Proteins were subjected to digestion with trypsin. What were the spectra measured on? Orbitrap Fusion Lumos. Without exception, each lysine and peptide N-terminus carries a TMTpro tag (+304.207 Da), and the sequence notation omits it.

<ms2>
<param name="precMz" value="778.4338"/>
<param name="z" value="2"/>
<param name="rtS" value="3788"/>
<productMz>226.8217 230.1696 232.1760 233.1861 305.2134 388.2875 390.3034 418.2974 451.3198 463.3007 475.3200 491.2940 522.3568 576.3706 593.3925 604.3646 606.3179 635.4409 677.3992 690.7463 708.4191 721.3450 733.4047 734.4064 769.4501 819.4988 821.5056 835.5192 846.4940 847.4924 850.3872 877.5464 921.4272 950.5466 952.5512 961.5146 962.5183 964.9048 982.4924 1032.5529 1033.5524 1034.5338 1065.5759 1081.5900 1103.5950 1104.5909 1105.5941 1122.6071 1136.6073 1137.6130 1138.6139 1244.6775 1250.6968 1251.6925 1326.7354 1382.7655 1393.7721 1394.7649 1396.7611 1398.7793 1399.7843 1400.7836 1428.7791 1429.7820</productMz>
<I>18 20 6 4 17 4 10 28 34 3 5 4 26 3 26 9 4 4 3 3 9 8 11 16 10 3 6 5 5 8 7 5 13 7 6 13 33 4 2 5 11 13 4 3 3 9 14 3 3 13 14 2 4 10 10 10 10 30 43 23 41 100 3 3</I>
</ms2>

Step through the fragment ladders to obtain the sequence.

Precursor m/z = 778.4338, charge = 2+, neutral mass = 1554.853 Da.

The y series is read from the C-terminus and starts from water plus a proton (19.018):
y1 451.3198: +432.3020 = K(+304.21)
y2 522.3568: +71.0370 = A
y3 635.4409: +113.0841 = L/I
y5 835.5192: +200.0783 = perhaps A + E, or C + P (order unknown)
y6 950.5466: +115.0274 = D
y7 1065.5759: +115.0293 = D
Between the last y ion and the whole peptide (MH+): 490.28 = W with the terminal +304.21

b ladder, starting at 1.007 for a proton, read from the N-terminus:
b1 491.2940: +490.2867 = W with the terminal +304.21
b2 606.3179: +115.0239 = D
b3 721.3450: +115.0271 = D
b4 850.3872: +129.0422 = E
b5 921.4272: +71.0400 = A
Between the last b ion and the whole peptide (MH+ - H2O): 616.42 = an unread stretch

Record: peptide WDDEAIAK, matched; mass 1554.854 Da, calculated. The steps do not tell L from I, so the letters chosen there are not shown by the ladders.

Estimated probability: 99%
Interpreted peaks: 451.3198 is y1 | 522.3568 is y2 | 635.4409 is y3 | 835.5192 is y5 | 950.5466 is y6 | 1065.5759 is y7 | 491.2940 is b1 | 606.3179 is b2 | 721.3450 is b3 | 850.3872 is b4 | 921.4272 is b5 | 463.3007 is a1 | 305.2134 is whole tag
Probably co-isolated: LGEELDAAK, 2+, precursor 777.45. Ions: 475.3200 is b2 | 593.3925 is y3 | 604.3646 is b3 | 708.4191 is y4 | 733.4047 is b4 | 821.5056 is y5 | 846.4940 is b5 | 961.5146 is b6 | 1032.5529 is b7 | 1103.5950 is b8 | 1136.6073 is y8